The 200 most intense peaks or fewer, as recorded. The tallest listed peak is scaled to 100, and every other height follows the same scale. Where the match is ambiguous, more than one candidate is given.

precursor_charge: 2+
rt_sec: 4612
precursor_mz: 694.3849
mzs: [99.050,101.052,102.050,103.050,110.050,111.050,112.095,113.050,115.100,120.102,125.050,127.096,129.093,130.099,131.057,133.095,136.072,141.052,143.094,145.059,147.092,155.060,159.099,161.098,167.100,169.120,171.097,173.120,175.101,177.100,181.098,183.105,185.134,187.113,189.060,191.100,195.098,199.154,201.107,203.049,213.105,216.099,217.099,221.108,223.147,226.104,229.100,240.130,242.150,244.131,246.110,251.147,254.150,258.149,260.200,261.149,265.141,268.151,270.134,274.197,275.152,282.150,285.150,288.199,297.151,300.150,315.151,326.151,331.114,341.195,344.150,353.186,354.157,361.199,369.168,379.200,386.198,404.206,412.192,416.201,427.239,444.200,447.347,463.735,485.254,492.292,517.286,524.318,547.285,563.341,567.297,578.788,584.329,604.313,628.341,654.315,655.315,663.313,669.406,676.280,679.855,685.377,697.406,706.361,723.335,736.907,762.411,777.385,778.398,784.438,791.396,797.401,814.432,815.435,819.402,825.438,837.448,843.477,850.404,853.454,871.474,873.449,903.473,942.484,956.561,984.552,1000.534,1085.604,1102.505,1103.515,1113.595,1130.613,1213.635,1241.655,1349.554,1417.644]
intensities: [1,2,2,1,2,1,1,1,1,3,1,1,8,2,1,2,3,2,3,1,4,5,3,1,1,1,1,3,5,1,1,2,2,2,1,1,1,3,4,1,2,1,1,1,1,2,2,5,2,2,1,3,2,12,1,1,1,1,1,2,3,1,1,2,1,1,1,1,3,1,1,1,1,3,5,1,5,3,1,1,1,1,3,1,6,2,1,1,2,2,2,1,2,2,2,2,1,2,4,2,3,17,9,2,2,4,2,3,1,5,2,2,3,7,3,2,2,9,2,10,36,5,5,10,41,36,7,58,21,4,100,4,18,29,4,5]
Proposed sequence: AAWRVLSSIEQK, very high
Mods: none
Monoisotopic mass: 1386.7619 Da
Mass error: -4.8 ppm
Bond coverage: 8 of 11
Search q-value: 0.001
Organism: Homo sapiens
Stretches of unproven order: A1-R4
Matched peaks:
mz,ion
404.206,y3+
517.286,y4+
604.313,y5+
485.254,b4+
584.329,b5+
697.406,b6+
784.438,b7+
871.474,b8+
984.552,b9+
1113.595,b10+
1241.655,b11+
386.198,y3-H2O+
567.297,b5-NH3+
853.454,b8-H2O+
427.239,b8-H2O++
843.477,a8+
956.561,a9+
1085.604,a10+
685.377,precursor-H2O++

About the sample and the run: Organism of origin: Homo sapiens. Recorded for this sample: material: skin tissue, formalin-fixed paraffin-embedded, laser-capture microdissected; clinical group: cutaneous squamous cell carcinoma tumor. The proteins were cleaved with trypsin. Instrument: LTQ Orbitrap.